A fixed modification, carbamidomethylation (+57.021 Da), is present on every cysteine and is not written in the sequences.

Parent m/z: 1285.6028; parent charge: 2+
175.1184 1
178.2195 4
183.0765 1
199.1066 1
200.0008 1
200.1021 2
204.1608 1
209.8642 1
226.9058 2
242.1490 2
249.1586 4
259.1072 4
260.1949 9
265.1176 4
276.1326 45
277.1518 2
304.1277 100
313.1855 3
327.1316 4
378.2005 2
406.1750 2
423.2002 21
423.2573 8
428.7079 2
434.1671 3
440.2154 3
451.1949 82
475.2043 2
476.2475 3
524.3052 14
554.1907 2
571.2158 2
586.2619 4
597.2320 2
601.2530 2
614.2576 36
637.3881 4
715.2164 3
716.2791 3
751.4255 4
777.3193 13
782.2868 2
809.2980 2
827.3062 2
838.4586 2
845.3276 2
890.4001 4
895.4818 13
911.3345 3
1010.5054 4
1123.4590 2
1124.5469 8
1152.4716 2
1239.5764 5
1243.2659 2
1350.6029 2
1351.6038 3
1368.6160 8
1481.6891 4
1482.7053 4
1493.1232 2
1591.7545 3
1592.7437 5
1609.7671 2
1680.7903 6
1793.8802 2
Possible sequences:
* (+26)-NYFYYLAQIEDNDGSNITYLK [0.90]
Modifications: an acetaldehyde adduct on the N-terminus | Calculated mass: 2569.2013 Da | Explained intensity: 88% | Cleavages seen: 18 of 20 | Protein match: Uncharacterized protein (Fjoh_1486, A5FJV6) | Species: Flavobacterium johnsoniae | Observed mass: 2569.191 Da
Fragment matches: int. AQ = 200.1021, int. QI = 242.1490, int. YL-28 = 249.1586, y2 = 260.1949, int. TY = 265.1176, a2 = 276.1326, int. YL = 277.1518, b2 = 304.1277, int. LAQ = 313.1855, int. YY = 327.1316, int. ITY = 378.2005, a3 = 423.2002, y3 = 423.2573, b3-17 = 434.1671, int. YYL = 440.2154, b3 = 451.1949, int. YLAQ = 476.2475, y4 = 524.3052, a4 = 586.2619, b4-17 = 597.2320, b4 = 614.2576, y5 = 637.3881, y6 = 751.4255, b5 = 777.3193, y7 = 838.4586, b6 = 890.4001, y8 = 895.4818, y9 = 1010.5054, y10 = 1124.5469, y11 = 1239.5764, y12-18 = 1350.6029, y12-17 = 1351.6038, y12 = 1368.6160, y13 = 1481.6891, y14-18 = 1591.7545, y14-17 = 1592.7437, y14 = 1609.7671, y15 = 1680.7903, y16 = 1793.8802

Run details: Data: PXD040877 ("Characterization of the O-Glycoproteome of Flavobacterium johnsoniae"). Species of origin: Flavobacterium johnsoniae UW101. The sample: strain: UW101; material: soluble fraction; extract: SDS-PAGE gel bands, trypsin digest. enzyme=trypsin. Analysis was carried out on Orbitrap Fusion Lumos.